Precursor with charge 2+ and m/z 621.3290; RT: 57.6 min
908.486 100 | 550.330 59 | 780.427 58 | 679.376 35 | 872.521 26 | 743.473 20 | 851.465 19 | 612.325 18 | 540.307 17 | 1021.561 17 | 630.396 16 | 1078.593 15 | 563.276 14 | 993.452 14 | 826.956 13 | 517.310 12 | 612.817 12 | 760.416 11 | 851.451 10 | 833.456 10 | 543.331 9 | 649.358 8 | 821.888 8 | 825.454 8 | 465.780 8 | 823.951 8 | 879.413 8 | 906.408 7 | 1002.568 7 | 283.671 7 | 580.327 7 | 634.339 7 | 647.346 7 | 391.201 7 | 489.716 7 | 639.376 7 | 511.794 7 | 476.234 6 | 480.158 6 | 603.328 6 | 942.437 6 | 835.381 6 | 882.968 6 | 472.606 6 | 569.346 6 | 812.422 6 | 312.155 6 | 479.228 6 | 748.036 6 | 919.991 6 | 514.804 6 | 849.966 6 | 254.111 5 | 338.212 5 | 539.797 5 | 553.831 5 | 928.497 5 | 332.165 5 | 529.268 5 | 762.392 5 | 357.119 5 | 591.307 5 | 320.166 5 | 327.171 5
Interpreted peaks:
391.201: b(4)
539.797: y(10)²⁺
550.330: y(4)
563.276: b(6)
612.325: prec-H2O²⁺
612.817: prec-NH3²⁺
679.376: y(5)
780.427: y(6)
833.456: y(7)-H2O
851.465: y(7)
908.486: y(8)
1021.561: y(9)
1078.593: y(10)
Top candidate: YGLGATEVYIR
Probability correct: 99%
Modified residues: none
Calculated mass: 1240.6452 Da
Precursor neutral mass: 1240.643 Da

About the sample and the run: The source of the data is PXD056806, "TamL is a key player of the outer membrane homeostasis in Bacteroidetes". Species: Flavobacterium johnsoniae. Digestion: trypsin. Mass spectrometer: timsTOF Pro.